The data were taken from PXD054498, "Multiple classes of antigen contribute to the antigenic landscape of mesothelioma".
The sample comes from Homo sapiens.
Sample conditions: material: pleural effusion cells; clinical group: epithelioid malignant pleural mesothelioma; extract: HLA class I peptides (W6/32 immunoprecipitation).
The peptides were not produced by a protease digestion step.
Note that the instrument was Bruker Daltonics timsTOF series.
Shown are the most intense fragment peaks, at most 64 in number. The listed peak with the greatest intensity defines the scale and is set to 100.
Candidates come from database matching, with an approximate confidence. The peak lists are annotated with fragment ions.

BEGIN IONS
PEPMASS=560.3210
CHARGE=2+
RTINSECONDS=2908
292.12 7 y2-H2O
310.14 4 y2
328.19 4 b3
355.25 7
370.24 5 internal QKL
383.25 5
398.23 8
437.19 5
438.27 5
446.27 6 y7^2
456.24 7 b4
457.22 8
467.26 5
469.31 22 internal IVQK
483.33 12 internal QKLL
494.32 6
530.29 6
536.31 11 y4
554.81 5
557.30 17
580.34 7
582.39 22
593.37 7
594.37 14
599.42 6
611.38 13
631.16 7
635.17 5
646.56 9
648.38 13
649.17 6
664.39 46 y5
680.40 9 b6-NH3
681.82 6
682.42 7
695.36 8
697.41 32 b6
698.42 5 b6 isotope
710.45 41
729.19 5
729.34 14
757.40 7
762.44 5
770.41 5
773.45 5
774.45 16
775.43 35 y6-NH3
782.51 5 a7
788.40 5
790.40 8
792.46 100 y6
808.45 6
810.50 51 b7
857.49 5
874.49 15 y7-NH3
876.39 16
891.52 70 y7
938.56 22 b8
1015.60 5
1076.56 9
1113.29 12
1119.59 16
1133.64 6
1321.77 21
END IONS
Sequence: DIVQKLLQY
P(correct): 99%
PTMs: none
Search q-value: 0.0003
Organism: Homo sapiens
Neutral mass: 1118.627 Da